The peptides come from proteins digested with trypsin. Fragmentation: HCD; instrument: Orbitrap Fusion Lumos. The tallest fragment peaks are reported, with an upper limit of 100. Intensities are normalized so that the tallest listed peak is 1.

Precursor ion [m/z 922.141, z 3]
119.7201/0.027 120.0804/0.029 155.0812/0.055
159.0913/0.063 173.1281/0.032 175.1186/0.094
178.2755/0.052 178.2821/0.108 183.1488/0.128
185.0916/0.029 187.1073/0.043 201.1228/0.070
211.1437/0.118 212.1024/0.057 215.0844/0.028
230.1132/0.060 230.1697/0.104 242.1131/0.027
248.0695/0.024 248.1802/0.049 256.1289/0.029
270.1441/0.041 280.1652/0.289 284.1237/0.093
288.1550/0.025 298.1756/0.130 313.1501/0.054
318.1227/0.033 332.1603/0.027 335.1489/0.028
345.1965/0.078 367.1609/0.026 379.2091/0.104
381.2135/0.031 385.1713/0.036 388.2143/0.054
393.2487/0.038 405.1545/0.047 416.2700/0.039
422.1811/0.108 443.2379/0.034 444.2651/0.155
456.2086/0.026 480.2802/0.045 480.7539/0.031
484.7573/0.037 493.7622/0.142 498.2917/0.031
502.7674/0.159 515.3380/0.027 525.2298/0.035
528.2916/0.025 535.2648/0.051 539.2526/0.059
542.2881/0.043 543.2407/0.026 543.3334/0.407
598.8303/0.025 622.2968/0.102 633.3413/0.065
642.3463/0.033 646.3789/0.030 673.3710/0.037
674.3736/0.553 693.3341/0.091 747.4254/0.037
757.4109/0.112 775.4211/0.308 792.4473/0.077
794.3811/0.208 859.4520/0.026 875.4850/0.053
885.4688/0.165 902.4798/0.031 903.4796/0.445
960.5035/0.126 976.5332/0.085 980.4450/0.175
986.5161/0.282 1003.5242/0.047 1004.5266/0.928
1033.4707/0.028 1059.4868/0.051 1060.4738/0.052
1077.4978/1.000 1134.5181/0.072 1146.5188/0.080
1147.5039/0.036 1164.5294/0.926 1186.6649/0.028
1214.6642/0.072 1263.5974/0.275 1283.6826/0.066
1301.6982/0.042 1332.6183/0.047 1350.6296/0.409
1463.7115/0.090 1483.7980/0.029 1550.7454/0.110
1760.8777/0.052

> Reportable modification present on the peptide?
Yes, the peptide has a TMT 6/10/11-plex tag on the N-terminus and carbamidomethylation on C23.

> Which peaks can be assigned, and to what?
175.1186: y1
335.1489: y2
422.1811: y3
535.2648: y4
622.2968: y5
693.3341: y6
794.3811: y7
980.4450: y9
1077.4978: y10
539.2526: y10++
1164.5294: y11
1263.5974: y12
1350.6296: y13
345.1965: b1
318.1227: y2-NH3
405.1545: y3-NH3
1059.4868: y10-H2O
1060.4738: y10-NH3
1146.5188: y11-H2O
1147.5039: y11-NH3
1332.6183: y13-H2O
1483.7980: b12-H2O
242.1131: SPG internal
270.1441: SIS-H2O internal
280.1652: PLS-H2O internal
284.1237: PGE internal
288.1550: SIS internal
298.1756: PLS internal
385.1713: PGET internal
456.2086: PGETA internal
543.2407: PGETAS internal
230.1697: tag ion

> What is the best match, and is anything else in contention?
(+229.16)-DIVMTQTPLSVSVSPGETASISC(+57.02)R
Certainty: 95%
Runners-up: none close

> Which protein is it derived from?
Ig-like domain-containing protein (A0A8P0PIG4, Canis lupus), residues 1 to 24.

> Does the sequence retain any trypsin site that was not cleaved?
No missed cleavages.

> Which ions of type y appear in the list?
y1, y2, y3, y4, y5, y6, y7, y9, y10, y11, y12 and y13.

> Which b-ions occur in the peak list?
b1.